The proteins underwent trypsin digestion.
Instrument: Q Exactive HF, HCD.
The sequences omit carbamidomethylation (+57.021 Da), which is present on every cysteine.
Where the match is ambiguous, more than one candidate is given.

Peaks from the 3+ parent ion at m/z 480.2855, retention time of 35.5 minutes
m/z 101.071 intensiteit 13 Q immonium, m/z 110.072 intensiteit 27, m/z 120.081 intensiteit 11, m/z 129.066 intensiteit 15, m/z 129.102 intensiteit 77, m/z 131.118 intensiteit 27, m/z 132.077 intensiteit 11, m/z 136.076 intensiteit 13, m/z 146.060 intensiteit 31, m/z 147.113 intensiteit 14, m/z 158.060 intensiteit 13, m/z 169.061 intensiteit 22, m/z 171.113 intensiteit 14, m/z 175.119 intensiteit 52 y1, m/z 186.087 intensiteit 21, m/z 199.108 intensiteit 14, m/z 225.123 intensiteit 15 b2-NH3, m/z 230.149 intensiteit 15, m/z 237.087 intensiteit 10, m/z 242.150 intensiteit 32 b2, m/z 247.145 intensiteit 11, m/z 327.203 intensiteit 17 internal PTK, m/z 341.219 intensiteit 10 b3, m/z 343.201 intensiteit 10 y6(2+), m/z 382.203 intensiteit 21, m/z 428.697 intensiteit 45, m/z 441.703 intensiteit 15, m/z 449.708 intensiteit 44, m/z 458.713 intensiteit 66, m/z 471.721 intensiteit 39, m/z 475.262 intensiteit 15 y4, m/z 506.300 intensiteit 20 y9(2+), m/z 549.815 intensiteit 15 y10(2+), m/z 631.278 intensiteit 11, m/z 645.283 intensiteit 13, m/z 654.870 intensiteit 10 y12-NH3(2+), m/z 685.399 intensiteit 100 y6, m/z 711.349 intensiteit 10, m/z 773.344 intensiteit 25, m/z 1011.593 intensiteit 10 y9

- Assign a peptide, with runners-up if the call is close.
  IQVSPTKPLATQR
Confidence: 99%